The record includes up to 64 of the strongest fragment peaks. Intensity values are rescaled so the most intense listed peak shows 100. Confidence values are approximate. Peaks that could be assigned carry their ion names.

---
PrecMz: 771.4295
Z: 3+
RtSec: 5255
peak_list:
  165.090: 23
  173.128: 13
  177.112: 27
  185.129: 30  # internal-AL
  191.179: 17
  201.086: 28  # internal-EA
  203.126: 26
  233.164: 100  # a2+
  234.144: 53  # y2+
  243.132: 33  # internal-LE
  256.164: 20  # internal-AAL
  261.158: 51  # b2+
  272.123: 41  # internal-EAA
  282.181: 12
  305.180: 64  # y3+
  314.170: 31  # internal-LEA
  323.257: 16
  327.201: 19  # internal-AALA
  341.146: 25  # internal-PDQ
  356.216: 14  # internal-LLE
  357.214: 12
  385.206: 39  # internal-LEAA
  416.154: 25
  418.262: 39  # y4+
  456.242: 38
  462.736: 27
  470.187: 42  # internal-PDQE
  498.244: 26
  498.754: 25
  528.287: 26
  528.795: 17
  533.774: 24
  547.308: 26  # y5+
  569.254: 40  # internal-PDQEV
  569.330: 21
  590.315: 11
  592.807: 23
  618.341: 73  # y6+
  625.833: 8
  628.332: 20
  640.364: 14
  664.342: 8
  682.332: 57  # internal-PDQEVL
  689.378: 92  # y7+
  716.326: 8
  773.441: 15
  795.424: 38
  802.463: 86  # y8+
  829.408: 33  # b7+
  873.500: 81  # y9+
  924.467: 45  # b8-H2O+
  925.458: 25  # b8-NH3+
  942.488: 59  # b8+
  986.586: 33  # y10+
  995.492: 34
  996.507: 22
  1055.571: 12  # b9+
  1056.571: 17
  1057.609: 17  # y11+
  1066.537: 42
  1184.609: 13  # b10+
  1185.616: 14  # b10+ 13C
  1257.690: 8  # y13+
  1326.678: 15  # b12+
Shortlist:
1) IFPDQEVLLEAALALAAEIASK, probability 99%
Formula: C106H174N24O33 | Error: -0.4 ppm | Intensity explained: 68% | Backbone bonds with an ion: 15 of 21 | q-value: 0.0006 | Observed mass: 2311.267 Da

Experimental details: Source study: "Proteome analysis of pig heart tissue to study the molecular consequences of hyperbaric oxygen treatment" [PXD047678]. The analysed material came from Sus scrofa domesticus. The study asks whether oxygen availability controls OXPHOS enzyme assembly and activity in subsarcolemmal and interfibrillar cardiac mitochondria. Piglets were ventilated under normobaric (control) or hyperbaric hyperoxic (HBO) conditions for 240 min. This dataset is a full tissue proteome of heart tissue, split into a Triton-insoluble myofilament pellet and a soluble supernatant, used to check for general tissue remodeling. The sample: material: heart tissue (left ventricle); treatment: control (normobaric ventilation); extract: Triton X-100 soluble supernatant. Protease: trypsin. Fragment spectra were generated by HCD and measured on Q Exactive.